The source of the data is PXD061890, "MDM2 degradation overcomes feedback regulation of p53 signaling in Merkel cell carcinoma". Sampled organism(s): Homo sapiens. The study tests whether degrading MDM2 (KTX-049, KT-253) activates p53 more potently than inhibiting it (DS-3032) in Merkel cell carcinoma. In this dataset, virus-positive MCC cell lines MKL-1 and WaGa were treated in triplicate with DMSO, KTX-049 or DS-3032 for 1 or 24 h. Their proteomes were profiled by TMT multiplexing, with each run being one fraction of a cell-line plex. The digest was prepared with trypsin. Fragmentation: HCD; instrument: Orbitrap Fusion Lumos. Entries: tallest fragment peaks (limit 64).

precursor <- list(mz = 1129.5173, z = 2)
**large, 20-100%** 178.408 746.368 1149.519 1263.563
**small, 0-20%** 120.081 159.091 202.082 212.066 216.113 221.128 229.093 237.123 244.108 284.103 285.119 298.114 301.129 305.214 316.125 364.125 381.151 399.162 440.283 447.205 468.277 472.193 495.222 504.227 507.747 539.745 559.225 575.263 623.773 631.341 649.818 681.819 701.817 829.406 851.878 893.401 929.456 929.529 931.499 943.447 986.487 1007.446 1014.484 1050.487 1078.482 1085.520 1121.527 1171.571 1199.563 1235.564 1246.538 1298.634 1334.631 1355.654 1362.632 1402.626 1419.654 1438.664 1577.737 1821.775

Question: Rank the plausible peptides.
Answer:
- [TMTpro]-YYDM[Oxidation]NAANVGWNNSTFA (0.90)

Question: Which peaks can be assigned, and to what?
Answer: 1263.563 (b8), 746.368 (b3), 1149.519 (b7), 1078.482 (b6), 1199.563 (b8-CH4SO), 468.277 (b1), 1362.632 (b9), 1014.484 (b6-CH4SO), 159.091 (immonium W), 1007.446 (b5), 1298.634 (b9-CH4SO), 1085.520 (b7-CH4SO), 943.447 (b5-CH4SO), 1419.654 (b10), 631.341 (b2), 893.401 (b4), 120.081 (immonium F), 1050.487 (a6), 237.123 (y2), 440.283 (a1), 1355.654 (b10-CH4SO), 1235.564 (a8), 316.125 (internal-NNS), 472.193 (internal-GWNN), 1121.527 (a7), 305.214 (whole tag), 1246.538 (b8-NH3), 829.406 (b4-CH4SO), 298.114 (internal-NNS-H2O), 1402.626 (b10-NH3), 1334.631 (a9)

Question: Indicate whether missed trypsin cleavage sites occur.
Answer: None present.

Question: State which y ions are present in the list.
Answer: y2.